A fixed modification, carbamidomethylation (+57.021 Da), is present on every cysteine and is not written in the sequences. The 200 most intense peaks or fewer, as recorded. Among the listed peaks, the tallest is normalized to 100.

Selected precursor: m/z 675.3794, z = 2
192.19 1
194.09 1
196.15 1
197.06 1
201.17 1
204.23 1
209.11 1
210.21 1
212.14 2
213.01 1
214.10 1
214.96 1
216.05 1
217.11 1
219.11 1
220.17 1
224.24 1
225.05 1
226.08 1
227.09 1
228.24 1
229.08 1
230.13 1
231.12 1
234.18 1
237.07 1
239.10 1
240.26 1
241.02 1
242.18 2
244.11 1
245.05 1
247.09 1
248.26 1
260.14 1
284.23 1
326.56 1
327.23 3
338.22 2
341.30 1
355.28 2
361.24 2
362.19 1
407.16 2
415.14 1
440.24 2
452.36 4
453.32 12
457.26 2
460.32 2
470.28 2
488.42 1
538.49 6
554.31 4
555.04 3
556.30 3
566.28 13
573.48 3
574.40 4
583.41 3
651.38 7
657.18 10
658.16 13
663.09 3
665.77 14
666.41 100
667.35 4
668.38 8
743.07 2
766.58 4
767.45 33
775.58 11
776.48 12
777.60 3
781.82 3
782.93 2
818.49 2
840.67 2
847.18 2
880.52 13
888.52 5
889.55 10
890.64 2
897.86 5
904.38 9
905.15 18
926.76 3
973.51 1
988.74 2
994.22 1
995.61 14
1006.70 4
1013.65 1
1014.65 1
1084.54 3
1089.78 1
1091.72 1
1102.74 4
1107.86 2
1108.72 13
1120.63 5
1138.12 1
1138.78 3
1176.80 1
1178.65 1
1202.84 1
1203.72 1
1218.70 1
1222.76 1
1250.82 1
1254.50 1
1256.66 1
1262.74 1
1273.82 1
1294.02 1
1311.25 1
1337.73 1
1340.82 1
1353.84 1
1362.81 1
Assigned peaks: 554.31 is y5 | 668.38 is y6 +N | 767.45 is y7 +V | 880.52 is y8 +I | 995.61 is y9 +D | 1108.72 is y10 +L | 555.04 is y10²⁺ | 355.28 is b3 +QLL | 470.28 is b4 +D | 583.41 is b5 +I | 1138.78 is b10 | 651.38 is y6-NH3 | 452.36 is b4-H2O | 453.32 is b4-NH3 | 566.28 is b5-NH3 | 1006.70 is b9-NH3 | 1120.63 is b10-H2O | 666.41 is parent-H2O²⁺
Best candidate: QLLDIVNNLDGK(+8.01) (prob. 99%)
Modified residues: a heavy SILAC label on K12
Elemental formula: C52[13C]6H100N14[15N]2O20
Calculated monoisotopic mass: 1348.7442 Da
Mass error: +0.1 ppm
Share of listed intensity explained: 53%
Bond coverage: 7 of 11
From protein: CTP synthase (pyrG, A6QIX1)
Location: 280-291
Observed mass: 1348.744 Da
Order not fixed by the main ion series: Q1-L2, N8-D10, G11-K12

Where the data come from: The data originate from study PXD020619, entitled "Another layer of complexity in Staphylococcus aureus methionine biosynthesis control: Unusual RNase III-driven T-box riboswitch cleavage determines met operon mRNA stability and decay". The sample was obtained from Staphylococcus aureus subsp. aureus str. Newman. Sample conditions: strain: Newman; material: cells; medium: chemically defined medium without methionine; treatment: methionine addition after methionine deprivation; dose: 10 mM methionine. The protein sample was treated with trypsin for digestion. Low-resolution MS/MS; allow 0.5 m/z on fragment masses.